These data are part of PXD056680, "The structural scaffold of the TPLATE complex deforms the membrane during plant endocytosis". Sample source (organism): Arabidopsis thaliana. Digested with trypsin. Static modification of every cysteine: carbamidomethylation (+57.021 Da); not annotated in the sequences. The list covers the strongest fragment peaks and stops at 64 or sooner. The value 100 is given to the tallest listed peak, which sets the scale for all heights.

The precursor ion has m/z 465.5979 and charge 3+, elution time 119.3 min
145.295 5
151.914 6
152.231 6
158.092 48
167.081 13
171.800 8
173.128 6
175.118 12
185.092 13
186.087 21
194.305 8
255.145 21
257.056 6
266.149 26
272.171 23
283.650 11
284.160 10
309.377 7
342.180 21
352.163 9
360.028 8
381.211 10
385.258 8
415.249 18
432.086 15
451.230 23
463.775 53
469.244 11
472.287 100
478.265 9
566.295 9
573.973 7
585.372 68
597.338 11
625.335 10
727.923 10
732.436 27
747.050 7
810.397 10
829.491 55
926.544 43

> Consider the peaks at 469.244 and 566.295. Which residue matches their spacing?
The gap is 97.051, which matches proline (P), residue mass 97.053.

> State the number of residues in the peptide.
13 amino acid residues.

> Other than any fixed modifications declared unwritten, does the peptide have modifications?
Modifications to report: none.

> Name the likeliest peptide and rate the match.
NAPSVPPFLSLPR
Confidence: 99%

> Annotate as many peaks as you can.
a2 (158.092) | int(PS-H2O) (167.081) | y1 (175.118) | int(PS) (185.092) | b2 (186.087) | a3 (255.145) | int(PSV-H2O) (266.149) | y2 (272.171) | int(PSV) (284.160) | int(PPF) (342.180) | b4-H2O (352.163) | int(PSVP) (381.211) | y3 (385.258) | y7^2 (415.249) | b5-H2O (451.230) | y8^2 (463.775) | b5 (469.244) | y4 (472.287) | int(PSVPP) (478.265) | b6 (566.295) | y5 (585.372) | int(PSVPPF) (625.335) | y6 (732.436) | y7 (829.491) | y8 (926.544)

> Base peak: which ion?
Identity of m/z 472.287: y4 - the last 4 residues (SLPR), charge 1+.

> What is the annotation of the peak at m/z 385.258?
The annotation at m/z 385.258 is y3, which stands for the last 3 residues (LPR), charge 1+.

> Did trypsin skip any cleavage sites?
Zero.

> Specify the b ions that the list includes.
b2, b5 and b6.